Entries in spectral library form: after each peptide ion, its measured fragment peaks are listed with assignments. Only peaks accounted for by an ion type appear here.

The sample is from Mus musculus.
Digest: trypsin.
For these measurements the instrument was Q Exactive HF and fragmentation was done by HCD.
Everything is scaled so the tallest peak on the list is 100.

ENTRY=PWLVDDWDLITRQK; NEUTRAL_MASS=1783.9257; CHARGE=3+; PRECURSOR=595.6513
101.071[32.0] [immonium Q] 129.102[100.0] [y1-H2O] 130.086[57.9] [y1-NH3] 147.113[94.4] [y1] 159.092[88.4] [immonium W] 256.144[60.0] [a2] 284.139[69.1] [b2] 379.750[14.1] [y6^2+]
397.224[25.4] [b3] 532.324[53.8] [y4] 645.415[56.3] [y5] 694.861[30.8] [y11^2+] 695.361[31.3] [y11^2+ 13C] 751.407[56.5] [y12^2+] 844.446[36.8] [y13^2+] 873.517[38.2] [y7]
1059.612[30.0] [y8] 1289.647[24.6] [y10]
Estimated probability: 0.99

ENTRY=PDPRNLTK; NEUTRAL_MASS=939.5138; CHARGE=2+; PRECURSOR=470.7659
129.102[13.1] [y1-H2O] 130.086[10.1] [y1-NH3] 147.113[15.2] [y1] 185.092[8.8] [a2] 213.087[17.8] [b2] 230.149[1.1] [y2-H2O] 248.160[4.0] [y2] 254.160[1.2] [internal PR]
347.185[2.0] [b6^2+] 355.719[5.1] [y6-H2O^2+] 356.213[3.2] [y6-NH3^2+] 364.725[100.0] [y6^2+] 368.204[1.9] [internal PRN] 397.712[1.3] [b7^2+] 481.288[5.8] [internal PRNL] 582.337[11.2] [internal PRNLT]
693.367[2.2] [b6] 710.431[2.5] [y6-H2O] 711.421[2.9] [y6-NH3] 728.443[31.9] [y6] 794.408[2.8] [b7] 843.475[1.8] [y7]
Estimated probability: 0.90

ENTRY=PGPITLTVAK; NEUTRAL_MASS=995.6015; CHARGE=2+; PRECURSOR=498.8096
127.087[35.9] [a2] 129.102[66.4] [y1-H2O] 130.087[38.5] [y1-NH3] 147.113[65.0] [y1] 155.081[71.0] [b2] 183.149[62.6] [internal PI-CO] 197.129[9.6] [internal IT-H2O] 200.140[8.9] [y2-H2O]
201.124[11.2] [y2-NH3] 211.144[22.7] [internal PI] 215.139[4.4] [internal IT] 218.150[28.7] [y2] 252.135[10.4] [b3] 317.219[8.6] [y3] 337.225[18.8] [a4] 365.219[11.6] [b4]
412.767[11.8] [y8-H2O^2+] 418.266[14.7] [y4] 421.771[80.2] [y8^2+] 448.256[8.3] [b5-H2O] 531.351[15.7] [y5] 561.337[4.6] [b6-H2O] 632.400[98.8] [y6] 662.392[11.2] [b7-H2O]
745.483[38.2] [y7] 842.536[42.1] [y8] 899.558[100.0] [y9]
Estimated probability: 0.99

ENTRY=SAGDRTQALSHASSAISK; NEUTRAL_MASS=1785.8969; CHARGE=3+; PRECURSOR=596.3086
101.071[11.8] [immonium Q] 110.072[86.3] [immonium H] 129.102[87.9] [y1-H2O] 130.087[61.9] [y1-NH3] 131.081[23.2] [a2] 147.113[100.0] [y1] 159.076[19.6] [b2] 216.134[17.5] [y2-H2O]
234.145[52.5] [y2] 400.717[35.3] [y8^2+] 444.235[10.1] [y9^2+] 553.773[11.6] [b11-H2O^2+] 562.774[10.9] [b11^2+] 590.305[26.8] [p-H2O^3+] 592.326[28.6] [y6] 598.294[31.4] [b12^2+]
641.812[19.8] [b13^2+] 663.375[39.5] [y7] 676.324[26.5] [b14-H2O^2+] 711.840[71.0] [b15-H2O^2+] 720.845[32.5] [b15^2+] 777.387[19.6] [b16^2+] 786.410[10.2] [y15^2+] 787.375[29.5] [b8]
800.428[19.9] [y8] 814.916[11.4] [y16^2+] 887.458[19.3] [y9] 900.448[28.6] [b9] 987.494[34.4] [b10]
Estimated probability: 0.99